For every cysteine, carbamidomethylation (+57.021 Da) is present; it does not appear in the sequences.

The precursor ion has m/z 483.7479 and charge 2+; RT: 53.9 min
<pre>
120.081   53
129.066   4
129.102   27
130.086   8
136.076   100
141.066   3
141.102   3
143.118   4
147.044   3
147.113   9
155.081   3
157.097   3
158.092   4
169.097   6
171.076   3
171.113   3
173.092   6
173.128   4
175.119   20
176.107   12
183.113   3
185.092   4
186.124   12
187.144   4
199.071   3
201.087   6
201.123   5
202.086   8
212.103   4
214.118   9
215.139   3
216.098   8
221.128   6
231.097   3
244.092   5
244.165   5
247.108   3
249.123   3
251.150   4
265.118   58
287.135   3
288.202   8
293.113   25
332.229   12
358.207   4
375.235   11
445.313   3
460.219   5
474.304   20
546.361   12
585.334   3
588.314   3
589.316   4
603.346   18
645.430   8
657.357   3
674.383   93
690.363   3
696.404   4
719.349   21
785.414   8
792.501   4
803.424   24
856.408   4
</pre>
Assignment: YEAEVSLR - 99%
Mods: none
Elemental formula: C42H67N11O15
Error: -0.6 ppm
Bond coverage: 7 of 7
Source protein: Keratin, type I cytoskeletal 39 (KRT39, Q6A163)
Neutral mass: 965.481 Da
Order taken from the database: none
Marked peaks: 136.076 immonium Y; 158.092 y1-NH3; 173.092 int EA-CO; 173.128 int SL-CO; 175.119 y1; 183.113 int SL-H2O; 201.087 int EA; 201.123 int SL; 265.118 a2; 288.202 y2; 293.113 b2; 358.207 y3-NH3; 375.235 y3; 474.304 y4; 585.334 y5-H2O; 603.346 y5; 657.357 y6-NH3; 674.383 y6; 785.414 y7-H2O; 803.424 y7

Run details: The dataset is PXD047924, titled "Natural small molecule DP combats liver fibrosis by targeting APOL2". Sample from Homo sapiens. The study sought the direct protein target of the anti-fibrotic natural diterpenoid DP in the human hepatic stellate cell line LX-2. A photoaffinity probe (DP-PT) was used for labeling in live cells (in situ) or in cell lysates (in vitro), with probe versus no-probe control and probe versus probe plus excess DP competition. Conditions of this sample: strain: LX-2; material: hepatic stellate cells (live-cell labeling); comparison: 20 µM DP-PT probe versus 20 µM DP-PT probe plus 100 µM DP. Protein digestion was performed with trypsin. Instrument: Q Exactive, HCD.